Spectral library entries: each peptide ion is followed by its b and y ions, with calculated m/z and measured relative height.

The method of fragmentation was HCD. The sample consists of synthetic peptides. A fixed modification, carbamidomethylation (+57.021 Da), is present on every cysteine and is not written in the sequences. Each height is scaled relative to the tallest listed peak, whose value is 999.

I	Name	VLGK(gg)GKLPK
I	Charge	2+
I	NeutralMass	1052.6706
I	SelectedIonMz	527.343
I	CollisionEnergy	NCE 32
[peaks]
147.113 <70> [y1+]
213.160 <230> [b2+]
244.166 <539> [y2+]
270.181 <30> [b3+]
357.250 <80> [y3+]
392.756 <100> [y6++]
405.763 <10> [b7++]
421.266 <410> [y7++]
477.808 <490> [y8++]
485.345 <20> [y4+]
512.319 <80> [b4+]
542.366 <230> [y5+]
569.341 <20> [b5+]
697.436 <70> [b6+]
784.504 <100> [y6+]
810.520 <300> [b7+]
841.525 <999> [y7+]
954.609 <120> [y8+]
//

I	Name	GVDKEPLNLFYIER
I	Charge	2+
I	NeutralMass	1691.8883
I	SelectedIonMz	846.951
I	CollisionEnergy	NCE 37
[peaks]
157.097 <110> [b2+]
175.119 <190> [y1+]
272.124 <50> [b3+]
304.162 <50> [y2+]
400.219 <60> [b4+]
417.246 <50> [y3+]
529.262 <290> [b5+]
580.309 <80> [y4+]
727.377 <110> [y5+]
840.461 <80> [y6+]
954.504 <110> [y7+]
1067.588 <60> [y8+]
1164.641 <999> [y9+]
1276.657 <40> [b11+]
1293.684 <170> [y10+]
1421.779 <20> [y11+]
1536.806 <20> [y12+]
//

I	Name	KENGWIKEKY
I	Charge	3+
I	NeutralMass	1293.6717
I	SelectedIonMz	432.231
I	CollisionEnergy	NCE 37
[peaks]
182.081 <908> [y1+]
258.145 <590> [b2+]
310.176 <999> [y2+]
372.188 <91> [b3+]
429.209 <136> [b4+]
439.219 <318> [y3+]
493.259 <45> [b8++]
557.306 <45> [b9++]
567.314 <772> [y4+]
615.289 <182> [b5+]
680.398 <272> [y5+]
728.373 <91> [b6+]
//

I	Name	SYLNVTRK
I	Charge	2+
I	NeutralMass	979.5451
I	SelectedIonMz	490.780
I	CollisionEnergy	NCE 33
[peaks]
147.113 <70> [y1+]
251.103 <519> [b2+]
303.214 <30> [y2+]
309.190 <50> [y5++]
364.187 <60> [b3+]
365.732 <220> [y6++]
404.262 <210> [y3+]
447.264 <90> [y7++]
478.230 <20> [b4+]
503.330 <290> [y4+]
577.298 <20> [b5+]
617.373 <999> [y5+]
730.457 <959> [y6+]
834.447 <20> [b7+]
893.520 <20> [y7+]
//

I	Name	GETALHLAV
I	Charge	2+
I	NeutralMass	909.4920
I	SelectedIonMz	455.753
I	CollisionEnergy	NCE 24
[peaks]
118.086 <480> [y1+]
187.071 <999> [b2+]
189.123 <250> [y2+]
288.119 <240> [b3+]
302.207 <40> [y3+]
312.197 <10> [y6++]
359.156 <60> [b4+]
361.695 <30> [b7++]
362.721 <430> [y7++]
397.214 <180> [b8++]
427.243 <10> [y8++]
439.266 <240> [y4+]
472.240 <20> [b5+]
552.350 <350> [y5+]
609.299 <90> [b6+]
623.388 <360> [y6+]
722.383 <150> [b7+]
724.435 <969> [y7+]
793.420 <390> [b8+]
//

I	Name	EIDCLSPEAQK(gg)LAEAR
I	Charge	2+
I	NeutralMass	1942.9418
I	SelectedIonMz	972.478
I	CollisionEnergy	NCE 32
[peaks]
175.119 <40> [y1+]
243.134 <30> [b2+]
246.156 <100> [y2+]
358.161 <40> [b3+]
375.199 <80> [y3+]
446.236 <90> [y4+]
518.192 <100> [b4+]
559.320 <80> [y5+]
613.828 <130> [y10++]
631.276 <20> [b5+]
657.344 <50> [y11++]
718.308 <20> [b6+]
801.458 <90> [y6+]
929.516 <90> [y7+]
1000.553 <160> [y8+]
1129.596 <60> [y9+]
1226.649 <999> [y10+]
1313.681 <609> [y11+]
1426.765 <110> [y12+]
1586.796 <20> [y13+]
1701.823 <30> [y14+]
//

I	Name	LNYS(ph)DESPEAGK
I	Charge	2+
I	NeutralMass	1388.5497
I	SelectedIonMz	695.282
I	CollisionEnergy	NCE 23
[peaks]
147.113 <100> [y1+]
204.134 <400> [y2+]
228.134 <999> [b2+]
275.171 <290> [y3+]
391.198 <210> [b3+]
501.267 <759> [y5+]
581.719 <719> [y10++]
588.299 <460> [y6+]
638.740 <330> [y11++]
717.341 <200> [y7+]
802.266 <170> [b6+]
832.368 <260> [y8+]
889.298 <260> [b7+]
999.367 <699> [y9+]
1162.430 <619> [y10+]
//

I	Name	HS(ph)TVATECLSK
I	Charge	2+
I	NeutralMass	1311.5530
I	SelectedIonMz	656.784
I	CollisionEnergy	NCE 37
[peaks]
147.113 <539> [y1+]
234.145 <999> [y2+]
305.065 <380> [b2+]
339.136 <30> [b6++]
347.229 <300> [y3+]
369.179 <80> [y6++]
406.112 <30> [b3+]
505.181 <180> [b4+]
507.260 <549> [y4+]
576.218 <260> [b5+]
636.302 <190> [y5+]
677.265 <50> [b6+]
737.350 <290> [y6+]
806.308 <170> [b7+]
808.387 <559> [y7+]
907.455 <200> [y8+]
966.339 <120> [b8+]
1008.503 <270> [y9+]
1175.501 <40> [y10+]
//

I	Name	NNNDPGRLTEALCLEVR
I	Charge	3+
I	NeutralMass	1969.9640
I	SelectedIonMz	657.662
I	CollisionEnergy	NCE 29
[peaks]
175.119 <70> [y1+]
229.093 <170> [b2+]
274.187 <120> [y2+]
338.676 <50> [y5++]
343.136 <30> [b3+]
384.673 <20> [b7++]
395.218 <30> [y6++]
403.230 <60> [y3+]
458.163 <50> [b4+]
491.739 <10> [b9++]
516.314 <120> [y4+]
556.260 <30> [b10++]
591.779 <40> [b11++]
676.345 <330> [y5+]
708.885 <30> [y12++]
757.411 <999> [y13++]
789.429 <140> [y6+]
814.925 <130> [y14++]
860.466 <110> [y7+]
871.946 <210> [y15++]
928.968 <40> [y16++]
982.470 <20> [b9+]
989.508 <60> [y8+]
1090.556 <20> [y9+]
1182.550 <20> [b11+]
1295.634 <10> [b12+]
//

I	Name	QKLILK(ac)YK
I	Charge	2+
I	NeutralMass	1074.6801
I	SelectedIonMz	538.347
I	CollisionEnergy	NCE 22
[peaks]
147.113 <140> [y1+]
257.161 <110> [b2+]
310.176 <210> [y2+]
370.245 <180> [b3+]
410.271 <20> [y6++]
474.318 <160> [y7++]
480.282 <410> [y3+]
483.329 <80> [b4+]
593.366 <889> [y4+]
596.413 <30> [b5+]
706.450 <529> [y5+]
766.519 <40> [b6+]
819.534 <999> [y6+]
929.582 <40> [b7+]
947.629 <30> [y7+]
//

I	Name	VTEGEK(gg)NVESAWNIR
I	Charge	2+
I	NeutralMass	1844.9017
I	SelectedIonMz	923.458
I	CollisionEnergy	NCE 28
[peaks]
175.119 <230> [y1+]
201.123 <90> [b2+]
288.203 <120> [y2+]
387.187 <50> [b4+]
402.246 <290> [y3+]
516.230 <60> [b5+]
588.325 <390> [y4+]
659.362 <230> [y5+]
665.847 <200> [y10++]
730.368 <70> [y11++]
746.394 <659> [y6+]
758.368 <260> [b6+]
758.879 <350> [y12++]
823.400 <340> [y13++]
872.411 <130> [b7+]
873.924 <290> [y14++]
875.437 <999> [y7+]
971.479 <220> [b8+]
974.505 <519> [y8+]
1088.548 <949> [y9+]
1100.522 <150> [b9+]
1258.591 <60> [b11+]
1330.686 <400> [y10+]
1444.670 <50> [b12+]
1459.729 <70> [y11+]
1516.750 <170> [y12+]
1645.793 <50> [y13+]
//

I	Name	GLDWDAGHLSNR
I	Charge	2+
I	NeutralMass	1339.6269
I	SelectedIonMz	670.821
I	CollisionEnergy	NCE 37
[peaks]
171.113 <380> [b2+]
175.119 <220> [y1+]
286.140 <290> [b3+]
289.162 <90> [y2+]
342.183 <60> [y6++]
376.194 <420> [y3+]
377.701 <150> [y7++]
435.215 <120> [y8++]
489.278 <470> [y4+]
528.255 <110> [y9++]
585.768 <100> [y10++]
587.246 <30> [b5+]
626.337 <300> [y5+]
658.283 <10> [b6+]
683.358 <669> [y6+]
754.395 <999> [y7+]
869.422 <939> [y8+]
1055.502 <250> [y9+]
1170.529 <220> [y10+]
//

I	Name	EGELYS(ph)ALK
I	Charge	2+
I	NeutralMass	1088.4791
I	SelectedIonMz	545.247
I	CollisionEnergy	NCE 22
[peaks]
147.113 <260> [y1+]
187.071 <60> [b2+]
260.197 <100> [y2+]
316.114 <150> [b3+]
331.234 <70> [y3+]
387.694 <160> [y6++]
429.198 <20> [b4+]
452.215 <30> [y7++]
498.232 <809> [y4+]
661.296 <999> [y5+]
774.380 <450> [y6+]
903.422 <50> [y7+]
960.444 <80> [y8+]
//